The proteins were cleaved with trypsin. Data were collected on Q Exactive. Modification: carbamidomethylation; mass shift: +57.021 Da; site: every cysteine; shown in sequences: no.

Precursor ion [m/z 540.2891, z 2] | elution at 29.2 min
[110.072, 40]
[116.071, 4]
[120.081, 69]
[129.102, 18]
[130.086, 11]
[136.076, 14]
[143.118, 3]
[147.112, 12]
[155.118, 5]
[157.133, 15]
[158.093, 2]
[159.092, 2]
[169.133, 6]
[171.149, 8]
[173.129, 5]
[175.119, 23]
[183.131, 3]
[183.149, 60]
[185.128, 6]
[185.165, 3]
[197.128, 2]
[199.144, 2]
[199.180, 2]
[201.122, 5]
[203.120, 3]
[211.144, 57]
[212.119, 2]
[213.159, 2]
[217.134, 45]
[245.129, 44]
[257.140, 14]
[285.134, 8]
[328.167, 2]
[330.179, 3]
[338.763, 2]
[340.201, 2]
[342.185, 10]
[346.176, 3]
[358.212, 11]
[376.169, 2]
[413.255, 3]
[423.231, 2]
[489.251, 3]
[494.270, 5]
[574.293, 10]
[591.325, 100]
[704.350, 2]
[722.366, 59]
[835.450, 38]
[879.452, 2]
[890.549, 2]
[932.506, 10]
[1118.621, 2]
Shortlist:
* FPIMPFTAR (99%)
PTMs: none
Elemental formula: C52H78N12O11S
Monoisotopic mass: 1078.5634 Da
Share of listed intensity explained: 73%
Backbone bonds with an ion: 6 of 8
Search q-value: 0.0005
Residues whose order the peaks leave open: F6-A8
Interpreted peaks:
[110.072, 40] ?
[116.071, 4] ?
[120.081, 69] imm(F)
[129.102, 18] ?
[130.086, 11] ?
[136.076, 14] ?
[143.118, 3] ?
[147.112, 12] ?
[155.118, 5] ?
[157.133, 15] ?
[158.093, 2] y1-NH3
[159.092, 2] ?
[169.133, 6] ?
[171.149, 8] ?
[173.129, 5] ?
[175.119, 23] y1
[183.131, 3] ?
[183.149, 60] int PI-CO
[185.128, 6] ?
[185.165, 3] ?
[197.128, 2] ?
[199.144, 2] ?
[199.180, 2] ?
[201.122, 5] ?
[203.120, 3] ?
[211.144, 57] int PI
[212.119, 2] ?
[213.159, 2] ?
[217.134, 45] a2
[245.129, 44] b2
[257.140, 14] ?
[285.134, 8] ?
[328.167, 2] int PFT-H2O
[330.179, 3] y3-NH3
[338.763, 2] ?
[340.201, 2] b3-H2O
[342.185, 10] int PIM
[346.176, 3] int PFT
[358.212, 11] b3
[376.169, 2] int MPF
[413.255, 3] ?
[423.231, 2] ?
[489.251, 3] b4
[494.270, 5] y4
[574.293, 10] y5-NH3
[591.325, 100] y5
[704.350, 2] y6-H2O
[722.366, 59] y6
[835.450, 38] y7
[879.452, 2] ?
[890.549, 2] ?
[932.506, 10] y8
[1118.621, 2] ?